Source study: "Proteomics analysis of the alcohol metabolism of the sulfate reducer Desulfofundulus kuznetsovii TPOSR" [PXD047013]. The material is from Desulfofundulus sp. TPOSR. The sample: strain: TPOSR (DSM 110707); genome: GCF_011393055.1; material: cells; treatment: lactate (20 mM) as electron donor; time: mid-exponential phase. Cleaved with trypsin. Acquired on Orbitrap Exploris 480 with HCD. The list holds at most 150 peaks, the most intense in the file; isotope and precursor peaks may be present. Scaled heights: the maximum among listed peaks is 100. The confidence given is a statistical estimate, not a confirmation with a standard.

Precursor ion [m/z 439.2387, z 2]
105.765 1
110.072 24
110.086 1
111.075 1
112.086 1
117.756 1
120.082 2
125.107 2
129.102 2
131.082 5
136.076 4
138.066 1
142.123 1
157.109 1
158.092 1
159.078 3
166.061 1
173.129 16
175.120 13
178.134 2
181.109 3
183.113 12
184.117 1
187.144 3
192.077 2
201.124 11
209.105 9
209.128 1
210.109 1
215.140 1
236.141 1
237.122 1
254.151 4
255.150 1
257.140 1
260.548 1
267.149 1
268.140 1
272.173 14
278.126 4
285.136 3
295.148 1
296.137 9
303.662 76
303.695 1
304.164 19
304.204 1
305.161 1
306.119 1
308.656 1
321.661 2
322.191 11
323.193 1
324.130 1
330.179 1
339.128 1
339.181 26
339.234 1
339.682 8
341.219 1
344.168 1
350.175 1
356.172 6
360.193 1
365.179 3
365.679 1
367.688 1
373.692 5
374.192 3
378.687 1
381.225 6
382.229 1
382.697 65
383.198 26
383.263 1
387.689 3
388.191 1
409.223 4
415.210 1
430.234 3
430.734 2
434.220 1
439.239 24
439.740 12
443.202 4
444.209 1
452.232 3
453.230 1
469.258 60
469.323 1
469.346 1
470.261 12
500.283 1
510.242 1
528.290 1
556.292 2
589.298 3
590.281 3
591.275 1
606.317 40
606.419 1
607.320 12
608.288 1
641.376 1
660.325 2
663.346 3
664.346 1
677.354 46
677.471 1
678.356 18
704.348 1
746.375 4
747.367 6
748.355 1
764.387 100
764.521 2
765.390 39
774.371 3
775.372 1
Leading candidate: ISAHFFR - secure
Modifications: none
Chemical formula: C42H60N12O9
Mass error: +2.5 ppm
Explained intensity: 89%
Cleavages seen: 6 of 6
From protein: Phosphoribosylaminoimidazole-succinocarboxamide synthase (purC, A0A1M6IVI9)
Residues the ladder does not order: none
Fragment ions: y1 = 175.12, y2 = 322.19, y3 = 469.26, y4 = 606.32, y4^2 = 303.66, y5 = 677.35, y5^2 = 339.18, y6 = 764.39, y6^2 = 382.70, b2 = 201.12, b4 = 409.22, b5 = 556.29, y1-18 = 157.11, y1-17 = 158.09, y2-17 = 305.16, y3-17 = 452.23, y4-17^2 = 295.15, y5-17 = 660.33, y6-18 = 746.38, y6-17 = 747.37, y6-18^2 = 373.69, b2-18 = 183.11, b3-18 = 254.15, a2 = 173.13, a4 = 381.23, p-18^2 = 430.23, p^2 = 439.24, int. SA-28 = 131.08, int. SA = 159.08, int. AH-28 = 181.11, int. AH = 209.11, int. HF-28 = 257.14, int. SAH-18 = 278.13, int. HF = 285.14, int. SAH = 296.14, int. AHF = 356.17, int. SAHF = 443.20, imm(H) = 110.07, imm(R-17) = 112.09, imm(F) = 120.08, imm(H)+i = 111.08, b2-18+i = 184.12, int. AH+i = 210.11, y4^2+i = 304.16, y2+i = 323.19, y5^2+i = 339.68, y6-18^2+i = 374.19, a4+i = 382.23, y6^2+i = 383.20, p-18^2+i = 430.73, p^2+i = 439.74, int. SAHF+i = 444.21, y3+i = 470.26, y4+i = 607.32, y5+i = 678.36, y6+i = 765.39